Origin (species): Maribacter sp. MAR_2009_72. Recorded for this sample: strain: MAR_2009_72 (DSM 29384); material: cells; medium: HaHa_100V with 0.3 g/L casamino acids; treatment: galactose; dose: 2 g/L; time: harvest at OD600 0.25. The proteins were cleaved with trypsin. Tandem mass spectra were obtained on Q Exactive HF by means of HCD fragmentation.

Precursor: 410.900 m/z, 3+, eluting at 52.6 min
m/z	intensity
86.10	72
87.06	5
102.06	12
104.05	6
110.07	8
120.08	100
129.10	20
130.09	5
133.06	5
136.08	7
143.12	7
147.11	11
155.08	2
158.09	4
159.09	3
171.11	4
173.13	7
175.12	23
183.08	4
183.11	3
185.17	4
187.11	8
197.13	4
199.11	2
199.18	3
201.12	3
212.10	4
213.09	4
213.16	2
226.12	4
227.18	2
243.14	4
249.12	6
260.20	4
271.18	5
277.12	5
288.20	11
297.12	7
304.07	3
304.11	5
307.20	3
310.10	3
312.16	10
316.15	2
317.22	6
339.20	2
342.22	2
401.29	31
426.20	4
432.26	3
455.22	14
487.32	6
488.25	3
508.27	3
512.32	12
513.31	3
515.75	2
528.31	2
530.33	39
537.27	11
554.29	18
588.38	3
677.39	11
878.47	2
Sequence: KNPDVFELIR
Confidence: confident
Other contenders: none close
Theoretical neutral mass: 1229.6768 Da | Cleavages seen: 7 of 9 | Order not shown by the fragments: K1-N2, P3-D4
Fragment matches: 86.10: immonium L/I | 87.06: immonium N | 102.06: immonium E | 120.08: immonium F | 158.09: y1-NH3 | 175.12: y1 | 199.18: int(LI-CO) | 212.10: int(NP) | 213.09: int(PD) | 226.12: b2-NH3 | 227.18: int(LI) | 243.14: b2 | 249.12: int(FE-CO) | 271.18: y2-NH3 | 277.12: int(FE) | 288.20: y2 | 312.16: int(PDV) | 339.20: y5 2+ | 401.29: y3 | 426.20: int(NPDV) | 455.22: b4 | 512.32: y4-H2O | 530.33: y4 | 537.27: b5-NH3 | 554.29: b5 | 677.39: y5